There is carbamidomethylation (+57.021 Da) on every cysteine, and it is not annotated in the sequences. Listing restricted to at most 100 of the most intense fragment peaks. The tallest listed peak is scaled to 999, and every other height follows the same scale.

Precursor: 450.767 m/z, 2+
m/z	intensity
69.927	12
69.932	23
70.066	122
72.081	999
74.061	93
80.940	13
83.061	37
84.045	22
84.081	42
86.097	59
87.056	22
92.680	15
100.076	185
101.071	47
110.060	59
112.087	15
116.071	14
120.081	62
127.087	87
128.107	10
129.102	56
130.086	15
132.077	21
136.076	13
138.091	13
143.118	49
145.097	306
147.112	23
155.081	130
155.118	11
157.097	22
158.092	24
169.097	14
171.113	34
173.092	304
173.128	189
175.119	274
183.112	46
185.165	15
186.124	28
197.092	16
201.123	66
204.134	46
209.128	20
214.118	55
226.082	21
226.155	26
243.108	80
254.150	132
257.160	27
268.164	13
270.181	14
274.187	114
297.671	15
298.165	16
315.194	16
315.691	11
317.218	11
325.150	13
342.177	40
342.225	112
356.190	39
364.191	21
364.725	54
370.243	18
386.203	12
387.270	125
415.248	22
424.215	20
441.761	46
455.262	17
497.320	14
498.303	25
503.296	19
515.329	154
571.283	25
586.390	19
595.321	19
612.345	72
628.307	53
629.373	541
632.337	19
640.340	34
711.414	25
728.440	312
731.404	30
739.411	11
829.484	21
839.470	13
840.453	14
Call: ATVNQLVR
Conf.: near certain
Competing matches: none
Modified residues: none; Formula: C38H69N13O12; Intensity explained: 74%; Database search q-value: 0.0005; Neutral mass: 899.519 Da; Order not fixed by the main ion series: none
Fragment annotation: 72.08 is imm(V), 74.06 is imm(T), 84.05 is imm(Q-NH3), 86.10 is imm(L/I), 87.06 is imm(N), 101.07 is imm(Q), 112.09 is imm(R-NH3), 145.10 is a2, 155.08 is b2-H2O, 158.09 is y1-NH3, 173.09 is b2, 173.13 is internal TV-CO, 175.12 is y1, 183.11 is internal TV-H2O, 186.12 is internal VN-CO, 201.12 is internal TV, 214.12 is internal VN, 243.11 is internal NQ, 254.15 is b3-H2O, 257.16 is y2-NH3, 274.19 is y2, 342.18 is internal VNQ, 356.19 is internal NQL, 364.73 is y6²⁺, 370.24 is y3-NH3, 386.20 is b4, 387.27 is y3, 415.25 is y7²⁺, 441.76 is precursor-H2O²⁺, 455.26 is internal VNQL, 497.32 is y4-H2O, 498.30 is y4-NH3, 515.33 is y4, 612.35 is y5-NH3, 629.37 is y5, 711.41 is y6-NH3, 728.44 is y6, 829.48 is y7

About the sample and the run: Conditions of this sample: method: data-dependent acquisition. Proteolysis: trypsin. Fragmented using HCD.